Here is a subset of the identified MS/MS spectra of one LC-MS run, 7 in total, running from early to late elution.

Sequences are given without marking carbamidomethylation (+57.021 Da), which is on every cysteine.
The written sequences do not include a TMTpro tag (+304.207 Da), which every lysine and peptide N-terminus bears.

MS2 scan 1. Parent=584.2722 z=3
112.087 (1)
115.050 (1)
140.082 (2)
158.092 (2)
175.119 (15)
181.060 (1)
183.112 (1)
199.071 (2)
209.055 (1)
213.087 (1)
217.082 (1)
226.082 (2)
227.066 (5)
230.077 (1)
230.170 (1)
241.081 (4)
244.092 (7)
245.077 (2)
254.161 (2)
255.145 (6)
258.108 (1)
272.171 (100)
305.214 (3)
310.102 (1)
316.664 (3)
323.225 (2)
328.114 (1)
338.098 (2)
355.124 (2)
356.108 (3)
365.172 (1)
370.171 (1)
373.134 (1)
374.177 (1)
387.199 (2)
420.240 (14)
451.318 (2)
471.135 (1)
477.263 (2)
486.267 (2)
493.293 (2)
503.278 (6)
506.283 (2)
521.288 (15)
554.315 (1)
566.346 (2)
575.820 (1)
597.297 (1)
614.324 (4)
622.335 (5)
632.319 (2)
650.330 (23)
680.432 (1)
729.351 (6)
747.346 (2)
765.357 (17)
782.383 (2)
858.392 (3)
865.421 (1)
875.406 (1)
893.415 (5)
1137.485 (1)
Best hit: DTEDQEDQVDPR
Match confidence: very high, 99%
Peaks accounted for: 112.087 is immonium R-NH3, 158.092 is y1-NH3+, 175.119 is y1+, 213.087 is int DP, 217.082 is int ED-CO, 227.066 is int ED-H2O, 244.092 is int DQ, 245.077 is int ED, 254.161 is y2-H2O+, 255.145 is y2-NH3+, 258.108 is int QE, 272.171 is y2+, 305.214 is whole tag, 355.124 is int EDQ-H2O, 370.171 is y3-NH3+, 373.134 is int EDQ, 387.199 is y3+, 420.240 is b1+, 486.267 is y4+, 493.293 is a2+, 503.278 is b2-H2O+, 521.288 is b2+, 597.297 is y5-NH3+, 614.324 is y5+, 622.335 is a3+, 632.319 is b3-H2O+, 650.330 is b3+, 729.351 is y6+, 747.346 is b4-H2O+, 765.357 is b4+, 858.392 is y7+, 865.421 is a5+, 875.406 is b5-H2O+, 893.415 is b5+, 1137.485 is b7+

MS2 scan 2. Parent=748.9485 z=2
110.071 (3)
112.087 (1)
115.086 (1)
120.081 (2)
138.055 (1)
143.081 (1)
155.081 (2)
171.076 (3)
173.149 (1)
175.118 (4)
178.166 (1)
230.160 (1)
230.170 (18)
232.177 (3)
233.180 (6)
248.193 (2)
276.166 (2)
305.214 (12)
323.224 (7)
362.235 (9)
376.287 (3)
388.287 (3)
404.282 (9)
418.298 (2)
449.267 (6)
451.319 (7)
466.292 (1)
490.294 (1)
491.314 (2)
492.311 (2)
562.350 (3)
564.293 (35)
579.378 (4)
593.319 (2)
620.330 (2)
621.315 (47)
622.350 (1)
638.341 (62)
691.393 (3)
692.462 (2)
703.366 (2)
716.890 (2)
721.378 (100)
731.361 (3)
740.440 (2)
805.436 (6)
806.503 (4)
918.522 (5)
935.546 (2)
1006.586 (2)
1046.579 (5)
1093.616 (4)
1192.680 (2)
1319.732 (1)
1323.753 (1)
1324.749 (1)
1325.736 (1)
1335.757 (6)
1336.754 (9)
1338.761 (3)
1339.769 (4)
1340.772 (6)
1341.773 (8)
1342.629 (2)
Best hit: VSAENLQK
Match confidence: high, 90%
Peaks accounted for: 305.214 is whole tag, 376.287 is a1+, 404.282 is b1+, 451.319 is y1+, 491.314 is b2+, 562.350 is b3+, 579.378 is y2+, 691.393 is b4+, 692.462 is y3+, 740.440 is p-NH3++, 805.436 is b5+, 806.503 is y4+, 918.522 is b6+, 935.546 is y5+, 1006.586 is y6+, 1046.579 is b7+, 1093.616 is y7+

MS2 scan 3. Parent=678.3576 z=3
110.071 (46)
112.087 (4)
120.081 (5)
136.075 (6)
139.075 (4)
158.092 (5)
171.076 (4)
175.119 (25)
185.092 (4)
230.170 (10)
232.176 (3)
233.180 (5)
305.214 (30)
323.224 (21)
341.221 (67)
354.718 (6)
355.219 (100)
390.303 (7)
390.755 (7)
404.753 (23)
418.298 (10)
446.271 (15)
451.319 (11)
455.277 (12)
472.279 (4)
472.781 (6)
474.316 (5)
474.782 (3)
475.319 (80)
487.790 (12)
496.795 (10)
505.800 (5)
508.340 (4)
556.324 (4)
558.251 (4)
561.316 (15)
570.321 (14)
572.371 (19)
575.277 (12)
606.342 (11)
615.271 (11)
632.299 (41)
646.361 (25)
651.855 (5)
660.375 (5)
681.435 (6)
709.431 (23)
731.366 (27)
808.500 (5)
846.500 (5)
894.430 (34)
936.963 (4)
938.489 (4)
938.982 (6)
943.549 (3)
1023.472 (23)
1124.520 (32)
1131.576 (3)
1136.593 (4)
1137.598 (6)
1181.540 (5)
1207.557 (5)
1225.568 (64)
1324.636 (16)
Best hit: LGPHVTTEYVGPSSER
Match confidence: very high, 99%
Peaks accounted for: 110.071 is immonium H, 112.087 is immonium R-NH3, 136.075 is immonium Y, 158.092 is y1-NH3+, 175.119 is y1+, 185.092 is int PS, 305.214 is whole tag, 355.219 is b4++, 390.303 is a1+, 404.753 is b5++, 418.298 is b1+, 446.271 is b6-H2O++, 455.277 is b6++, 475.319 is b2+, 496.795 is b7-H2O++, 505.800 is b7++, 558.251 is y5-NH3+, 561.316 is b8-H2O++, 570.321 is b8++, 572.371 is b3+, 575.277 is y5+, 615.271 is y6-NH3+, 632.299 is y6+, 651.855 is b9++, 681.435 is a4+, 709.431 is b4+, 731.366 is y7+, 808.500 is b5+, 894.430 is y8+, 1023.472 is y9+, 1124.520 is y10+, 1207.557 is y11-H2O+, 1225.568 is y11+, 1324.636 is y12+

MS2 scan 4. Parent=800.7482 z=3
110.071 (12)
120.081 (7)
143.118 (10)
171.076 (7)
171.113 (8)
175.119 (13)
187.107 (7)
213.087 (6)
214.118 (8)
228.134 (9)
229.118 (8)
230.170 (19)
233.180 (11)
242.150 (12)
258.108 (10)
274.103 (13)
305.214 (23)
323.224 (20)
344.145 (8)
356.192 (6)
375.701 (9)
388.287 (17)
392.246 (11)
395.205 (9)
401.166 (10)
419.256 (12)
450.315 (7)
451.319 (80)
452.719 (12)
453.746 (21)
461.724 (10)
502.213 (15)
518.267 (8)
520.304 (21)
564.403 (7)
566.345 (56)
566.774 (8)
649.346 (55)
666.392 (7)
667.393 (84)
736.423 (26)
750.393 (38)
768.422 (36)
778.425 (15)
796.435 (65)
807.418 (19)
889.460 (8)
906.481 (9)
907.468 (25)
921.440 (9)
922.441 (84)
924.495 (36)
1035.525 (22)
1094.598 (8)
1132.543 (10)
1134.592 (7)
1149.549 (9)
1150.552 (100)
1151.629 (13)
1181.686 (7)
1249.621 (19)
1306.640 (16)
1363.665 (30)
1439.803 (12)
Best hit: SQETGDLDVGGLQETDK
Match confidence: very high, 99%
Peaks accounted for: 143.118 is int GL-CO, 171.113 is int GL, 214.118 is int VGG, 228.134 is int GGL, 229.118 is int DL, 242.150 is int LQ, 258.108 is int QE, 274.103 is int TGD, 305.214 is whole tag, 344.145 is int DLD, 356.192 is int GGLQ, 392.246 is b1+, 401.166 is int GDLD, 451.319 is y1+, 453.746 is y5-H2O++, 520.304 is b2+, 566.345 is y2+, 649.346 is b3+, 667.393 is y3+, 750.393 is b4+, 778.425 is y4-H2O+, 796.435 is y4+, 807.418 is b5+, 906.481 is y5-H2O+, 907.468 is y5-NH3+, 922.441 is b6+, 924.495 is y5+, 1035.525 is b7+, 1094.598 is y7+, 1132.543 is b8-H2O+, 1134.592 is y8-NH3+, 1150.552 is b8+, 1151.629 is y8+, 1249.621 is b9+, 1306.640 is b10+, 1363.665 is b11+

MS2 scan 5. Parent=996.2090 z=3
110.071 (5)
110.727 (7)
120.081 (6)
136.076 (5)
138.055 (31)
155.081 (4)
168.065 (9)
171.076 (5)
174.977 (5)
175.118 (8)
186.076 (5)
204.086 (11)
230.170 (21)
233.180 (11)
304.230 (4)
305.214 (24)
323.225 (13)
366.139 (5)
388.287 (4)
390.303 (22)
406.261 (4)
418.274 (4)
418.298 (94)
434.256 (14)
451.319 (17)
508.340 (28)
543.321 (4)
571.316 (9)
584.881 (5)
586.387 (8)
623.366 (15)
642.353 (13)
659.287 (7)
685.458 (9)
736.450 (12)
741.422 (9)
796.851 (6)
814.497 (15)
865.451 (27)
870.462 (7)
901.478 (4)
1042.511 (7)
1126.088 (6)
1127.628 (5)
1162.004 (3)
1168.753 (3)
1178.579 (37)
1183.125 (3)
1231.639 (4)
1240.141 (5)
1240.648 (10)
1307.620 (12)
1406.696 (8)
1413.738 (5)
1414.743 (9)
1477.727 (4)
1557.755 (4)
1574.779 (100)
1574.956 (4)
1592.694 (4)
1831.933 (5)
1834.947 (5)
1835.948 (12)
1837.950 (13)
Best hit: EHAVEGDCDFQLLKLDGK
Match confidence: very high, 99%
Peaks accounted for: 110.071 is immonium H, 120.081 is immonium F, 305.214 is whole tag, 406.261 is a1+, 434.256 is b1+, 451.319 is y1+, 508.340 is y2+, 543.321 is a2+, 571.316 is b2+, 584.881 is y5++, 623.366 is y3+, 642.353 is b3+, 659.287 is b9++, 736.450 is y4+, 741.422 is b4+, 796.851 is b11++, 870.462 is b5+, 1042.511 is b7+, 1126.088 is b14++, 1168.753 is y5+, 1231.639 is b16-NH3++, 1240.141 is b16++, 1240.648 is b16++ isotope, 1592.694 is b11+

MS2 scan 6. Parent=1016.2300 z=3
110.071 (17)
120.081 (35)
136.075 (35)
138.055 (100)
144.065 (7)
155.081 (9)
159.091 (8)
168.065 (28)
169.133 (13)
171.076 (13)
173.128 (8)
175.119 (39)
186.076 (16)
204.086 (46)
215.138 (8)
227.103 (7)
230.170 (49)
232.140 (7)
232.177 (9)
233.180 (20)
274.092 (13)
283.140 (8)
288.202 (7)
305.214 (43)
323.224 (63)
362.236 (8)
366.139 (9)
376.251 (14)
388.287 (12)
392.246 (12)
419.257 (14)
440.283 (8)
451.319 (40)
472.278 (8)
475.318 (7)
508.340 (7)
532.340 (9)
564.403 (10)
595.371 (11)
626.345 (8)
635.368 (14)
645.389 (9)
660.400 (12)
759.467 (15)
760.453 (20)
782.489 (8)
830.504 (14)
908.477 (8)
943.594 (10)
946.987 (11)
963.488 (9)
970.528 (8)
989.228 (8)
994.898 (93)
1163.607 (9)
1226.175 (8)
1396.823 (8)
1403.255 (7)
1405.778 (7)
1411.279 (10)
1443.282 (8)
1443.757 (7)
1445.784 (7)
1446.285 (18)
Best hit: NLQVALTSKQQSLETAM[Oxidation]SFVAR
Match confidence: high, 90%
Peaks accounted for: 120.081 is immonium F, 175.119 is y1+, 305.214 is whole tag, 419.257 is b1+, 532.340 is b2+, 660.400 is b3+, 759.467 is b4+, 782.489 is b9++, 830.504 is b5+, 943.594 is b6+, 963.488 is y9-CH4SO+, 994.898 is p-CH4SO+++, 1163.607 is y11-CH4SO+, 1226.175 is b17-NH3++

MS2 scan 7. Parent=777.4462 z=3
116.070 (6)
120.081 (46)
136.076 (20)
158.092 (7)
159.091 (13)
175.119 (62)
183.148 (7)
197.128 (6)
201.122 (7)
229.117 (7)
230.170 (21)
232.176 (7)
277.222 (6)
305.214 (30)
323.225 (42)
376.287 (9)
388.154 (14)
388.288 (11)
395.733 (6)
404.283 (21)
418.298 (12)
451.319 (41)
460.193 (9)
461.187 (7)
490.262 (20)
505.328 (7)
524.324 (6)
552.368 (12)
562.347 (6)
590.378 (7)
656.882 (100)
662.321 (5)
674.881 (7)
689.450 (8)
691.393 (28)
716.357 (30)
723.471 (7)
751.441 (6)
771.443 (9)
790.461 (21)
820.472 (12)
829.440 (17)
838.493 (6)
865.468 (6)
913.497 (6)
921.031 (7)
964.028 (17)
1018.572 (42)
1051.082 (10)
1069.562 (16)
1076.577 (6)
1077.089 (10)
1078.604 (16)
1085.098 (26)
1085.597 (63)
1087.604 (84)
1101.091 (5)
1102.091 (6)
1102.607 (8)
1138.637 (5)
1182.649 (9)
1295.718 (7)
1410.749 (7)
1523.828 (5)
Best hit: VTGEVLDILTRLPESVER
Match confidence: very high, 99%
Peaks accounted for: 158.092 is y1-NH3+, 175.119 is y1+, 201.122 is int EV-CO, 229.117 is int EV, 305.214 is whole tag, 376.287 is a1+, 404.283 is b1+, 490.262 is y4+, 505.328 is b2+, 562.347 is b3+, 656.882 is y11++, 691.393 is b4+, 716.357 is y6+, 751.441 is b11++, 771.443 is p-H2O+++, 790.461 is b5+, 820.472 is y14++, 829.440 is y7+, 913.497 is y16++, 921.031 is b14++, 964.028 is y17++, 1018.572 is b7+, 1069.562 is y9-NH3+, 1078.604 is b17++, 1182.649 is y10-NH3+, 1295.718 is y11-NH3+, 1410.749 is y12-NH3+, 1523.828 is y13-NH3+

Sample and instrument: Sample: Homo sapiens. Proteins were proteolysed with trypsin. The mass spectrometer used was Orbitrap Exploris 480, with HCD as the fragmentation method.